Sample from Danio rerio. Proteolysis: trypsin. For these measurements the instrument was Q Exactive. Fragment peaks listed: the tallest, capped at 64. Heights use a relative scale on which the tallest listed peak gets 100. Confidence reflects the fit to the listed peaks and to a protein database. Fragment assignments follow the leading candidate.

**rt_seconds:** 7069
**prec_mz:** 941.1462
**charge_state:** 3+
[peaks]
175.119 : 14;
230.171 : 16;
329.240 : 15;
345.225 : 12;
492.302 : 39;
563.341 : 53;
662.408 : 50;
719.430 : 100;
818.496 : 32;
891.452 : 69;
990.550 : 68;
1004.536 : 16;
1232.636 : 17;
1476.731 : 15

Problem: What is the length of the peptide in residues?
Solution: 25 residues in total.

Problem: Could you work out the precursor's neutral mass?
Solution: In daltons, 2820.417, from (m/z − 1.00728) × 3.

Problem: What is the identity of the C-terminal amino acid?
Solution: R (arginine).

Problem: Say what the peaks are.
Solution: y1 +R 175.119 | y3 +VA 345.225 | y9 891.452 | y10 +L 1004.536 | y12 +NN 1232.636 | b1 +[+229.1629]-V 329.240 | b2 +Y 492.302 | b3 +A 563.341 | b4 +V 662.408 | b5 +G 719.430 | b6 +V 818.496 | b8 +GD 990.550 | b12 1476.731 | whole tag 230.171

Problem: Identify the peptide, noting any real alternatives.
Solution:
  [+229.1629]-VYAVGVGDIEDELNNLGSEATTVAR - 99%

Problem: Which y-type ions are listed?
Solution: y1, y3, y9, y10 and y12.

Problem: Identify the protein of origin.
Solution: Uncharacterized protein col6a3 isoform X1 (col6a3, A0AC58GGD6), residues 12346 to 12370.